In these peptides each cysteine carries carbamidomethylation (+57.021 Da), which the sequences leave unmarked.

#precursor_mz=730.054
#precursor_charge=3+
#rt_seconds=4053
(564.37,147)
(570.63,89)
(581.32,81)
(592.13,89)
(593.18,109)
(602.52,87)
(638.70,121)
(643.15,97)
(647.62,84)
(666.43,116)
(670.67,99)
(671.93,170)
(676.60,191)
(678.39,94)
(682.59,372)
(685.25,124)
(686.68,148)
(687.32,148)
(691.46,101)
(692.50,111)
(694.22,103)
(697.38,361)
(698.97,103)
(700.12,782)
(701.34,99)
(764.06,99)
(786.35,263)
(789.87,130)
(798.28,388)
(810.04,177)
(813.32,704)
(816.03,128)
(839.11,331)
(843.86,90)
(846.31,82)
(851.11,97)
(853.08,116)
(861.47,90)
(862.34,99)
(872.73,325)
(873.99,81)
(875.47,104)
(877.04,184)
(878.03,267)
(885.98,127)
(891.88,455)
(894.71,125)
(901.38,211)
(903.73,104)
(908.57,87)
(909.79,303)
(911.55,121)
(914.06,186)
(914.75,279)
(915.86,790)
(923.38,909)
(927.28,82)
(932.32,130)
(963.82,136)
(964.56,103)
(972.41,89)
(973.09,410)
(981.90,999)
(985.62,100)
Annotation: [(564.37, "y5"), (909.79, "y17++"), (981.90, "y19++"), (698.97, "b14++"), (813.32, "b16++"), (877.04, "b17++"), (985.62, "b19++")]
Top candidate: [+26.0157]-SLGSNSGATRARIVIDKCGTV
Estimated probability: 0.60
Other possibilities: TKKLMEGSEEQNNRRGLVV (0.05); something else (0.35)
More than one sequence is compatible with the scan.

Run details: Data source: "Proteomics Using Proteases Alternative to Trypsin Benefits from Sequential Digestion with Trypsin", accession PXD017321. Organism(s): Schizosaccharomyces pombe OY26. Acquired on LTQ Orbitrap Elite with CID. The fragment scans are low resolution (about ±0.5 m/z).